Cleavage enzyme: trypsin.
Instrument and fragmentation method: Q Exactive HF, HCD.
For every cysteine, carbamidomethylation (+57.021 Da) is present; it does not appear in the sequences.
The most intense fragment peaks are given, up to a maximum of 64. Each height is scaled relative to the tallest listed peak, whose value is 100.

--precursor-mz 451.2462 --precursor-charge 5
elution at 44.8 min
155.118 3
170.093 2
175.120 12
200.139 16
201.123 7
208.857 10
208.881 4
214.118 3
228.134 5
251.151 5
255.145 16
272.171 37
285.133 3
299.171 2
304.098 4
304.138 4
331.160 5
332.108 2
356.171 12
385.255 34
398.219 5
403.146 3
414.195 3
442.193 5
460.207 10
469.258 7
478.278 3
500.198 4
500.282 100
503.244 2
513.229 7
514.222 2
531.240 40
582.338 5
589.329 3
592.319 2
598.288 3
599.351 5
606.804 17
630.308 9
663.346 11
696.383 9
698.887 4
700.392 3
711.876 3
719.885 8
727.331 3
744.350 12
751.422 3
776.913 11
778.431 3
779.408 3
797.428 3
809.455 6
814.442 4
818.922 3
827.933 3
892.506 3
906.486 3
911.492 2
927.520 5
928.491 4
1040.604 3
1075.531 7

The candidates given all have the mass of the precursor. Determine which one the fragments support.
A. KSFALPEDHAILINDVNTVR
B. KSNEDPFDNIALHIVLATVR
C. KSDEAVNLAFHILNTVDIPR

C (KSDEAVNLAFHILNTVDIPR). Series b and y, matched ions: 1 for A, 1 for B and 21 for C.

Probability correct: 0.99
Explained peaks: y1 (175.12), y2 (272.17), y3 (385.26), y4 (500.28), y5 (599.35), y6 (700.39), y7 (814.44), y8 (927.52), y9 (1040.60), y10++ (589.33), b3 (331.16), b4 (460.21), b5 (531.24), b6 (630.31), b7 (744.35), b9 (928.49), b10 (1075.53), b11++ (606.80), b12++ (663.35), b13++ (719.89), b14++ (776.91), y2-NH3 (255.15), y7-NH3 (797.43), b4-H2O (442.19), b5-H2O (513.23), b5-NH3 (514.22), b7-NH3 (727.33), b11-NH3++ (598.29), b15-NH3++ (818.92), a5 (503.24), internal NL-CO (200.14), internal TV (201.12), internal VN (214.12), internal NL (228.13), internal HI (251.15), internal FH (285.13), internal NLA (299.17), internal SDE (332.11), internal AFH (356.17), internal FHI (398.22), internal SDEA (403.15), internal EAVN (414.20), internal LAFH (469.26), internal HILN (478.28)